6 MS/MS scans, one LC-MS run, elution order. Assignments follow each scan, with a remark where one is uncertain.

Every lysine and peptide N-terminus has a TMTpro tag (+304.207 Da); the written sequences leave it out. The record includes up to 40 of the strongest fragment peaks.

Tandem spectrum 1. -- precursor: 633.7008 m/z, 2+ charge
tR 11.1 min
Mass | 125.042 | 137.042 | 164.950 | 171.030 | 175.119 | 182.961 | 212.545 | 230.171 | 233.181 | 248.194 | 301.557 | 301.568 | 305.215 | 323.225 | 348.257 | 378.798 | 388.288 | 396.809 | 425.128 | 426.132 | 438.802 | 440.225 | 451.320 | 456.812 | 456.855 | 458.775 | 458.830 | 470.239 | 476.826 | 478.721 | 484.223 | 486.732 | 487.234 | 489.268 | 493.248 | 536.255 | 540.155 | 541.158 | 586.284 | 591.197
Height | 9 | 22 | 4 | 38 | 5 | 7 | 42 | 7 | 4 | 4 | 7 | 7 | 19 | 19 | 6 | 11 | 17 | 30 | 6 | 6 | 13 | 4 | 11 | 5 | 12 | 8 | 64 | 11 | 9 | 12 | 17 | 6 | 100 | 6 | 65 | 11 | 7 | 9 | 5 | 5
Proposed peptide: none found
Measured neutral mass: 1265.387 Da

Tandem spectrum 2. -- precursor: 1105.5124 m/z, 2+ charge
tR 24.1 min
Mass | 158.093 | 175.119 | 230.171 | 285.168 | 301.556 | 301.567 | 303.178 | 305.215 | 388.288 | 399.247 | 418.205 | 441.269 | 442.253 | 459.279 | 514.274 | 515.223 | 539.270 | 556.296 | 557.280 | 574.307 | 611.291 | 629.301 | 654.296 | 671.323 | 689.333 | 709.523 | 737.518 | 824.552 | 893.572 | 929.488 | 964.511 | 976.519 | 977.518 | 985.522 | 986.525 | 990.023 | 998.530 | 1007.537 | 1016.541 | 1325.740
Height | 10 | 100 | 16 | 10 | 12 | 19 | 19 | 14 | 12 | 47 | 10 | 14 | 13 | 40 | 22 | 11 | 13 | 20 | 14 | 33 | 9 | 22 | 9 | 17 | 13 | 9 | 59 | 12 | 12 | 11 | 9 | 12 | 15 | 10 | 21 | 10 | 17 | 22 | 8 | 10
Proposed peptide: KSS(ph)TS(ph)FDDDAGRR [tentative]; else KSS(ph)T(ph)SFDDDAGRR [speculative]; else KSST(ph)S(ph)FDDDAGRR [speculative]
These differ only in where the modification sits.
Species: Mus musculus; Measured neutral mass: 2209.010 Da
Assignments (top candidate): 175.119 (y1), 459.279 (y4), 574.307 (y5), 689.333 (y6), 737.518 (b1), 824.552 (b2), 158.093 (y1-17), 441.269 (y4-18), 442.253 (y4-17), 556.296 (y5-18), 557.280 (y5-17), 671.323 (y6-18), 893.572 (b3-98), 709.523 (a1), 285.168 (internal AGR), 305.215 (tag ion)

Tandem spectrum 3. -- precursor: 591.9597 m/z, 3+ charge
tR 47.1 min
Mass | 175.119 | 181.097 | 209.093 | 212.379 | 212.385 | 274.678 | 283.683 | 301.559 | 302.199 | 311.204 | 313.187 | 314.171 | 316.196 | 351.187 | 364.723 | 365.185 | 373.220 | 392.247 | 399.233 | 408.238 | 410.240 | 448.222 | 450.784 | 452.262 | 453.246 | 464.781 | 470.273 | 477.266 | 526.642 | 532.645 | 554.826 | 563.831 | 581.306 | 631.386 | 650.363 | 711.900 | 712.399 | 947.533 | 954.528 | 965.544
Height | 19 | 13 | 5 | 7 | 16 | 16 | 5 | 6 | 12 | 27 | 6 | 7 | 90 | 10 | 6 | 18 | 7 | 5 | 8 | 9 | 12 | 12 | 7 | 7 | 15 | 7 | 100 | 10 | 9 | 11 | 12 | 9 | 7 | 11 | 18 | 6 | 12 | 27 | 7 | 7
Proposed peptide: SRT(ph)PSLPT(ph)PPTR [firm]
Species: Mus musculus; Measured neutral mass: 1772.857 Da
Assignments: 175.119 (y1), 373.220 (y3), 470.273 (y4), 392.247 (b1), 274.678 (b2^2+), 365.185 (b3^2+), 452.262 (y4-18), 453.246 (y4-17), 650.363 (y6-98), 947.533 (y9-98), 631.386 (b3-98), 316.196 (b3-98^2+), 364.723 (b4-98^2+), 408.238 (b5-98^2+), 448.222 (b5-18^2+), 464.781 (b6-98^2+)

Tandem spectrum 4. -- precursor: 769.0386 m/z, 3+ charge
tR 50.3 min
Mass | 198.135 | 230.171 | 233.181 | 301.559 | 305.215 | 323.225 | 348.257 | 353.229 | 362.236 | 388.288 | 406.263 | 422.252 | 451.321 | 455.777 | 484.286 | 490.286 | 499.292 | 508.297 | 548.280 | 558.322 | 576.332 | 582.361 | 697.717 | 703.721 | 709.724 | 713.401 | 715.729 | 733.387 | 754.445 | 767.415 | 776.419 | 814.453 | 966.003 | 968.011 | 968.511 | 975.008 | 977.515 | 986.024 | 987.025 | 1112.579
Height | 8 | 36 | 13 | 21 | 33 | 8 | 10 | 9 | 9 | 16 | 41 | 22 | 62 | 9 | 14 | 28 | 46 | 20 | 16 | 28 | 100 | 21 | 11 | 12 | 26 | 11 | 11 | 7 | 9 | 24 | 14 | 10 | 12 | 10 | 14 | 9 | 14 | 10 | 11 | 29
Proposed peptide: TST(ph)PVRS(ph)PGGSTMMK [good]; else TS(ph)TPVRS(ph)PGGSTMMK [speculative]
These differ only in where the modification sits.
Species: Mus musculus; Measured neutral mass: 2304.094 Da
Assignments (top candidate): 451.321 (y1), 582.361 (y2), 713.401 (y3), 814.453 (y4), 1112.579 (y8), 406.263 (b1), 767.415 (y12-98^2+), 576.332 (b3-98), 548.280 (b7-98^2+), 353.229 (internal PVR), 305.215 (tag ion)

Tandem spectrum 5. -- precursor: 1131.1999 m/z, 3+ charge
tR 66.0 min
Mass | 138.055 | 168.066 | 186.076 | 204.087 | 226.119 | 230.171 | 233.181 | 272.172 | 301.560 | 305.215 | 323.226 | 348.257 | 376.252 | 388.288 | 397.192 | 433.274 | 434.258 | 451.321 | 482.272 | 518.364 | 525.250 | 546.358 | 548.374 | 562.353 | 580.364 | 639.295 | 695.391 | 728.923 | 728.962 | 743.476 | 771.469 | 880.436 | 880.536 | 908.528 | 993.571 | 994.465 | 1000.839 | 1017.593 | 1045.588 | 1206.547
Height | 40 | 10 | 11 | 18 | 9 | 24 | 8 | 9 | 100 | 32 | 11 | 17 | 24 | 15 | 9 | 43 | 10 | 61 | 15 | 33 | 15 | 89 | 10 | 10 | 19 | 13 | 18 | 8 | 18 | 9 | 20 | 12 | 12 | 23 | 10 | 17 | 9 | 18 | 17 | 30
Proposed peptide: AGIPQHHPPMAQNLQYPDDS(ph)DDEK [good]
Species: Mus musculus; Measured neutral mass: 3390.578 Da
Assignments: 451.321 (y1), 580.364 (y2), 695.391 (y3), 376.252 (b1), 433.274 (b2), 546.358 (b3), 771.469 (b5), 908.528 (b6), 1045.588 (b7), 562.353 (y2-18), 994.465 (y6-98), 1206.547 (y8-98), 348.257 (a1), 518.364 (a3), 743.476 (a5), 880.536 (a6), 1017.593 (a7), 226.119 (internal PQ), 397.192 (internal PPMA), 525.250 (internal PPMAQ), 639.295 (internal PPMAQN), 305.215 (tag ion)

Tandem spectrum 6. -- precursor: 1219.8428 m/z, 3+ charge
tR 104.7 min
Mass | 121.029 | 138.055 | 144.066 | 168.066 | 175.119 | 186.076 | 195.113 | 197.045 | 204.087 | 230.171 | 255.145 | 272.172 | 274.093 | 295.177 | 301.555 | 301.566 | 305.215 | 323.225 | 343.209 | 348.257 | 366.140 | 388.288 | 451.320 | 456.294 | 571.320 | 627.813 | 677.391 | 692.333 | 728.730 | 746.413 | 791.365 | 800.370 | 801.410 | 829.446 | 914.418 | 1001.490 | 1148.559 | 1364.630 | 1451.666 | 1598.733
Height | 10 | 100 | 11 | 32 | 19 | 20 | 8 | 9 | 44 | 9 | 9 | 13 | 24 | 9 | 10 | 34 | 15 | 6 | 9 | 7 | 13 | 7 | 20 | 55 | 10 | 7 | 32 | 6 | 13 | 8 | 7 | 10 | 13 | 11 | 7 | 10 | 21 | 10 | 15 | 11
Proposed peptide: RTDS(ph)THSSNES(ph)EYTFSSEFAETEDIAPR [speculative]; else RTDS(ph)THS(ph)SNESEYTFSSEFAETEDIAPR [speculative]; else RTDS(ph)THSS(ph)NESEYTFSSEFAETEDIAPR [speculative]; else RTDS(ph)THSSNESEYT(ph)FSSEFAETEDIAPR [speculative]
These differ only in where the modification sits.
Measured neutral mass: 3656.507 Da
Assignments (top candidate): 175.119 (y1), 272.172 (y2), 343.209 (y3), 456.294 (y4), 571.320 (y5), 801.410 (y7), 1001.490 (y9), 1148.559 (y10), 1364.630 (y12), 1451.666 (y13), 1598.733 (y14), 677.391 (b3), 255.145 (y2-17), 791.365 (y14-17^2+), 746.413 (b4-98), 305.215 (tag ion)

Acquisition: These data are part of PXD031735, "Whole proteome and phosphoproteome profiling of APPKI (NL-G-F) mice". Species sampled: Mus musculus. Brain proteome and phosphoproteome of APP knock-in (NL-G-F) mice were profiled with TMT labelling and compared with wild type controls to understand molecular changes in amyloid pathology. Sample details: material: brain. Peptides were produced with trypsin as the protease. How were the spectra acquired? On Q Exactive HF, using HCD.